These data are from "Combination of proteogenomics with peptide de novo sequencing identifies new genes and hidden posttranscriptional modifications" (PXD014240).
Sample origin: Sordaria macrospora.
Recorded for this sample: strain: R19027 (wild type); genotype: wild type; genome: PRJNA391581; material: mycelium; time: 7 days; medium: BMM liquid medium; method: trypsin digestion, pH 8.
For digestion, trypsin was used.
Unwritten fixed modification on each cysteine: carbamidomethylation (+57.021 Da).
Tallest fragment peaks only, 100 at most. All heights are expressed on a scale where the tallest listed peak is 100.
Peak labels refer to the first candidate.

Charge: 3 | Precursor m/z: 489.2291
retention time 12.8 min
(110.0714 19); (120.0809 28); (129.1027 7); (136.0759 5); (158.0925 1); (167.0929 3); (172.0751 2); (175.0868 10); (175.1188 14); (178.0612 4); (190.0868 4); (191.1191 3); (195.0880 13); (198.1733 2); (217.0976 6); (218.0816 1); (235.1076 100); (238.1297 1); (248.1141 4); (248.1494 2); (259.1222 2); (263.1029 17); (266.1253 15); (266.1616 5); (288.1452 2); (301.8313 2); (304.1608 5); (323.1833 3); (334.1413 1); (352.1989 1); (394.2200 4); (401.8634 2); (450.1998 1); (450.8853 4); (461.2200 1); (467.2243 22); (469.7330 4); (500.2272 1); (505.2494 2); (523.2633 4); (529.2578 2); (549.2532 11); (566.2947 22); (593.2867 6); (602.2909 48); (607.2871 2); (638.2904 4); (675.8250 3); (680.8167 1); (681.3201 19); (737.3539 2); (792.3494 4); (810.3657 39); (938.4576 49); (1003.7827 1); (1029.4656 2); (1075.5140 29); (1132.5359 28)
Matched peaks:
ion	m/z
imm. H	110.0714
imm. F	120.0809
imm. Y	136.0759
y1-NH3	158.0925
internal GH-CO	167.0929
y1	175.1188
internal GH	195.0880
a2	235.1076
b2	263.1029
internal AGH	266.1253
internal HK	266.1616
y2	304.1608
internal GHK	323.1833
b3	334.1413
internal AGHK	394.2200
y10+++	401.8634
y3-NH3	450.1998
y11+++	450.8853
y7-NH3++	461.2200
y3	467.2243
y7++	469.7330
b9++	500.2272
y8-H2O++	529.2578
y4	566.2947
y10-H2O++	593.2867
y10++	602.2909
y11++	675.8250
y5	681.3201
y6-H2O	792.3494
y6	810.3657
y7	938.4576
y8	1075.5140
y9	1132.5359
Peptide: DFAGHKEDVYER
Confidence: very high
Modified residues: none | Chemical formula: C64H92N18O22 | Monoisotopic mass: 1464.6634 Da | Precursor error: +1.4 ppm | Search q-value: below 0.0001